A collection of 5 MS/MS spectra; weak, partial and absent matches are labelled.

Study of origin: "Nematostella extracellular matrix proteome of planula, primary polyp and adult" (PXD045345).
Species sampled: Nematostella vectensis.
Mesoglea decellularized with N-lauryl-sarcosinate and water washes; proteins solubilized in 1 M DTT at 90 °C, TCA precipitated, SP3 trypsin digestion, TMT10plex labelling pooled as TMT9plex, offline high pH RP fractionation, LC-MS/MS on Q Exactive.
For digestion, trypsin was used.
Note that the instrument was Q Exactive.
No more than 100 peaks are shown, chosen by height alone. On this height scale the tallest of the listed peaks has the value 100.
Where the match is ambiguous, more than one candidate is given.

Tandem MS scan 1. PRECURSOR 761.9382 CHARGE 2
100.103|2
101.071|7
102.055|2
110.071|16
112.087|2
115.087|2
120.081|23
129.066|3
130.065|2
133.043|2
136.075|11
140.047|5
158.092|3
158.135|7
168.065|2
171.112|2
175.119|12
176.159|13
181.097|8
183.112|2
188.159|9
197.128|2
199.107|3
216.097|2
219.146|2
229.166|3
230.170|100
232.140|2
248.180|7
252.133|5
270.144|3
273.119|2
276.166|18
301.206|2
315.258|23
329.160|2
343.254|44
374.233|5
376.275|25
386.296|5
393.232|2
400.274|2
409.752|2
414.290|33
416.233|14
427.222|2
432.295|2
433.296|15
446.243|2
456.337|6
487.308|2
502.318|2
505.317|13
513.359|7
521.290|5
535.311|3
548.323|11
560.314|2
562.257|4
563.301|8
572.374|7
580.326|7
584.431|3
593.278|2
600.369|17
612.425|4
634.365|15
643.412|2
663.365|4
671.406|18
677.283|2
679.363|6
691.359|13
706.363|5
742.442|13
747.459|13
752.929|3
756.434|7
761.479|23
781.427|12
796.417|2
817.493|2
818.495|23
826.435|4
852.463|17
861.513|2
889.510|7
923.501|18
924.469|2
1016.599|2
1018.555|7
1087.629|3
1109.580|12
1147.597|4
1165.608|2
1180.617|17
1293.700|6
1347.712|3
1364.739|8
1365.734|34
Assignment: (tmt)-LAWAAFEEK(tmt)
Est. probability: 0.99
Calculated mass: 1521.8597 Da | Error: +1.4 ppm | Bond coverage: 8 of 8 | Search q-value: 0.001 | Taxon: Nematostella vectensis | Specificity: one end was not made by the enzyme | Order not shown by the fragments: none
Explained peaks:
m/z 102.06: E immonium
m/z 120.08: F immonium
m/z 230.17: tag ion
m/z 315.26: a1+
m/z 329.16: int(AWA)
m/z 343.25: b1+
m/z 376.28: y1+
m/z 386.30: a2+
m/z 414.29: b2+
m/z 487.31: y2-H2O+
m/z 505.32: y2+
m/z 572.37: a3+
m/z 600.37: b3+
m/z 634.37: y3+
m/z 643.41: a4+
m/z 671.41: b4+
m/z 742.44: b5+
m/z 752.93: precursor-H2O++
m/z 781.43: y4+
m/z 852.46: y5+
m/z 861.51: a6+
m/z 889.51: b6+
m/z 923.50: y6+
m/z 1018.56: b7+
m/z 1109.58: y7+
m/z 1147.60: b8+
m/z 1180.62: y8+

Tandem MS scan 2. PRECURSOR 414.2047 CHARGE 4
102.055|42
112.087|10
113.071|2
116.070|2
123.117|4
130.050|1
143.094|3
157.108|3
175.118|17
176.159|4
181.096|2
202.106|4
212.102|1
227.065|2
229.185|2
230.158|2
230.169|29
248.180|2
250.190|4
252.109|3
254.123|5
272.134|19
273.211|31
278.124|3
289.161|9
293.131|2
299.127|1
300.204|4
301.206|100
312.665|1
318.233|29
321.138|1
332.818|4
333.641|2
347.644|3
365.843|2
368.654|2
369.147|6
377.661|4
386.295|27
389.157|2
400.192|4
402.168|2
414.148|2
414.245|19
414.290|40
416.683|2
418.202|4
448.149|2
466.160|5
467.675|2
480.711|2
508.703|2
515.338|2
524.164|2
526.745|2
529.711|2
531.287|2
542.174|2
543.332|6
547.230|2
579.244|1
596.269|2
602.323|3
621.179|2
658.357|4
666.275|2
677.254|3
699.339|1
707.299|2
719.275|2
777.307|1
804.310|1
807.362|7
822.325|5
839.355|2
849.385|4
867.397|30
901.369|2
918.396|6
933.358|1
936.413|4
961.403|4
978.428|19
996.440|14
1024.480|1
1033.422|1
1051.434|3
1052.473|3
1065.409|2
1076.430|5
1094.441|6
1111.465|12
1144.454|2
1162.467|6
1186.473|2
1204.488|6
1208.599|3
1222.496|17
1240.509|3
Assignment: none found

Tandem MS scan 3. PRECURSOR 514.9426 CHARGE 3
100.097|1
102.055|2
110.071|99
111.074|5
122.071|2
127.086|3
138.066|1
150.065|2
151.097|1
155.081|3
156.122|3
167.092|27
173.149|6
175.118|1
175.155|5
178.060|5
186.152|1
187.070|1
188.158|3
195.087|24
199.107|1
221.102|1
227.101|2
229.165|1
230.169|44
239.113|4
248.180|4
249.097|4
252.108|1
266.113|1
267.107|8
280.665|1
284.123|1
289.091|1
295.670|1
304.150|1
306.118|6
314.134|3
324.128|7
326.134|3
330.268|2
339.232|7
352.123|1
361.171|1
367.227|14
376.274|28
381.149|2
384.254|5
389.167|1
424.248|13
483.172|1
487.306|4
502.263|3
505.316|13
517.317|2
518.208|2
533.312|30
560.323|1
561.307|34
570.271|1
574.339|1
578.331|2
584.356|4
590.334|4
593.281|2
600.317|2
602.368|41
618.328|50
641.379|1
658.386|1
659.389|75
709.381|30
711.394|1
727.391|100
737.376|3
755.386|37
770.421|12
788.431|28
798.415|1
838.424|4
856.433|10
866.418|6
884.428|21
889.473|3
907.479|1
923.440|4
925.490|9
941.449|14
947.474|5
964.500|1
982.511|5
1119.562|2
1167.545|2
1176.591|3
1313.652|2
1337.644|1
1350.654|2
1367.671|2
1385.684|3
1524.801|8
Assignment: (tmt)-HGHGHEGPEK(tmt)
Est. probability: 0.99
Calculated mass: 1541.8105 Da | Error: -2.9 ppm | Bond coverage: 9 of 9 | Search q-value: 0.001 | Taxon: Nematostella vectensis | Specificity: one end was not made by the enzyme | Order not shown by the fragments: none
Explained peaks:
m/z 102.06: E immonium
m/z 110.07: H immonium
m/z 111.07: H immonium M+1
m/z 127.09: int(GP-CO)
m/z 155.08: int(GP)
m/z 167.09: int(GH-CO)
m/z 187.07: int(EG)
m/z 195.09: int(GH)
m/z 199.11: int(PE-CO)
m/z 227.10: int(PE)
m/z 230.17: tag ion
m/z 239.11: int(HE-CO)
m/z 249.10: int(HE-H2O)
m/z 252.11: int(GHG)
m/z 266.11: int(EGP-H2O)
m/z 267.11: int(HE)
m/z 284.12: int(EGP)
m/z 306.12: int(GHE-H2O)
m/z 324.13: int(GHE)
m/z 339.23: a1+
m/z 367.23: b1+
m/z 376.27: y1+
m/z 381.15: int(GHEG)
m/z 389.17: int(GHGH)
m/z 424.25: b2+
m/z 487.31: y2-H2O+
m/z 505.32: y2+
m/z 533.31: a3+
m/z 561.31: b3+
m/z 584.36: y3-H2O+
m/z 590.33: a4+
m/z 600.32: b4-H2O+
m/z 602.37: y3+
m/z 618.33: b4+
m/z 641.38: y4-H2O+
m/z 659.39: y4+
m/z 727.39: a5+
m/z 737.38: b5-H2O+
m/z 755.39: b5+
m/z 770.42: y5-H2O+
m/z 788.43: y5+
m/z 856.43: a6+
m/z 866.42: b6-H2O+
m/z 884.43: b6+
m/z 907.48: y6-H2O+
m/z 923.44: b7-H2O+
m/z 925.49: y6+
m/z 941.45: b7+
m/z 964.50: y7-H2O+
m/z 982.51: y7+
m/z 1119.56: y8+
m/z 1167.55: b9+
m/z 1176.59: y9+

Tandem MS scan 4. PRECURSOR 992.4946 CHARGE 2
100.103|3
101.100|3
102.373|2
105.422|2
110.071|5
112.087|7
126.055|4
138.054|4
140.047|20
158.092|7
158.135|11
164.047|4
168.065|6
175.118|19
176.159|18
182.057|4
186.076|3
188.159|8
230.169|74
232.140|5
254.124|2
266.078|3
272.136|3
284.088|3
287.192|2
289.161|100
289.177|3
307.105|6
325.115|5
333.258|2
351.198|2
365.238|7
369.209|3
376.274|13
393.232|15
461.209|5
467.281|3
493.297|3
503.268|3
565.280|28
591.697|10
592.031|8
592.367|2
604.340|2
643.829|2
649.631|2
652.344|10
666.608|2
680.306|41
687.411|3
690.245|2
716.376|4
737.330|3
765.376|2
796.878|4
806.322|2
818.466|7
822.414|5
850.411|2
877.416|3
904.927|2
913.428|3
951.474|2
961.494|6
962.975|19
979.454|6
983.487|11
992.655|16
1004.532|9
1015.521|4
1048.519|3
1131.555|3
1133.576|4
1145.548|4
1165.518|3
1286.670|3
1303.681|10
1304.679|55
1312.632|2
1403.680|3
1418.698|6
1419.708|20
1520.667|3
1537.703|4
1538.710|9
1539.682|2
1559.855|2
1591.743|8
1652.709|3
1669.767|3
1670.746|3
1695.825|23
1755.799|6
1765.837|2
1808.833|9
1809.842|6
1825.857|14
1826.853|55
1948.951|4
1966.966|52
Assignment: (tmt)-YGDDGLEGEK(tmt)GDGGR picked at isotope +1
Est. probability: 0.99
Calculated mass: 1981.9747 Da | Bond coverage: 11 of 14 | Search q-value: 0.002 | Taxon: Nematostella vectensis | Order not shown by the fragments: G2-D3, G8-E9, G11-D12
Explained peaks:
m/z 112.09: R-NH3 immonium
m/z 158.09: y1-NH3+
m/z 175.12: y1+
m/z 230.17: tag ion
m/z 232.14: y2+
m/z 272.14: y3-NH3+
m/z 289.16: y3+
m/z 365.24: a1+
m/z 393.23: b1+
m/z 461.21: y5+
m/z 565.28: b3+
m/z 643.83: y11-NH3++
m/z 652.34: y11++
m/z 680.31: b4+
m/z 737.33: b5+
m/z 818.47: y6+
m/z 822.41: a6+
m/z 850.41: b6+
m/z 904.93: b14++
m/z 979.45: b7+
m/z 983.49: precursor-NH3++
m/z 1004.53: y8+
m/z 1133.58: y9+
m/z 1165.52: b9+
m/z 1303.68: y11+
m/z 1304.68: y11+ M+1
m/z 1418.70: y12+
m/z 1419.71: y12+ M+1

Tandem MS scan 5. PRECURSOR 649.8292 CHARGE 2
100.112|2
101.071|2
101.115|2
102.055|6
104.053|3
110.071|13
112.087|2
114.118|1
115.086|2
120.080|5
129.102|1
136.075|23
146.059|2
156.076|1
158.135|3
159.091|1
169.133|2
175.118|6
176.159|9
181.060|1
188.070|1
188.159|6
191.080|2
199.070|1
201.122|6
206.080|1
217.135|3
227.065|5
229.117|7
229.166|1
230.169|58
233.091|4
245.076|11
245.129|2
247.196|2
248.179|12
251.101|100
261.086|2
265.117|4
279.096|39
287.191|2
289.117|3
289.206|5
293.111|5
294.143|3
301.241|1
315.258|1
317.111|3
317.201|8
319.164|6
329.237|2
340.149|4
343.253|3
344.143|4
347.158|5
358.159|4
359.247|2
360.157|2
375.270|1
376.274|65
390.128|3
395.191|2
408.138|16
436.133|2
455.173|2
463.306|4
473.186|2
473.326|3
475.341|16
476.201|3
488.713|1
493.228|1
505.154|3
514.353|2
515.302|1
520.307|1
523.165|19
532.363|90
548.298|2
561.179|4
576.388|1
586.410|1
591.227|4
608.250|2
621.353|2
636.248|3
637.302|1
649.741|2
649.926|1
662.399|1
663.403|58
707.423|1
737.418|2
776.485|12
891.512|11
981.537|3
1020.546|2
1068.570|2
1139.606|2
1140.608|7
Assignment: DYEDLMGVK(tmt)
Est. probability: 0.99
Calculated mass: 1297.6427 Da | Error: +0.9 ppm | Bond coverage: 7 of 8 | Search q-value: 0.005 | Taxon: Nematostella vectensis | Order not shown by the fragments: D1-Y2
Explained peaks:
m/z 102.06: E immonium
m/z 104.05: M immonium
m/z 136.08: Y immonium
m/z 201.12: int(DL-CO)
m/z 217.14: int(LM-CO)
m/z 227.07: int(ED-H2O)
m/z 229.12: int(DL)
m/z 230.17: tag ion
m/z 245.08: int(ED)
m/z 245.13: int(LM)
m/z 251.10: a2+
m/z 261.09: b2-H2O+
m/z 265.12: int(YE-CO)
m/z 279.10: b2+
m/z 293.11: int(YE)
m/z 340.15: int(EDL-H2O)
m/z 358.16: int(EDL)
m/z 359.25: y1-NH3+
m/z 360.16: int(DLM)
m/z 376.27: y1+
m/z 390.13: b3-H2O+
m/z 408.14: b3+
m/z 475.34: y2+
m/z 505.15: b4-H2O+
m/z 514.35: y3-H2O+
m/z 523.17: b4+
m/z 532.36: y3+
m/z 608.25: a5+
m/z 636.25: b5+
m/z 663.40: y4+
m/z 776.49: y5+
m/z 891.51: y6+
m/z 1020.55: y7+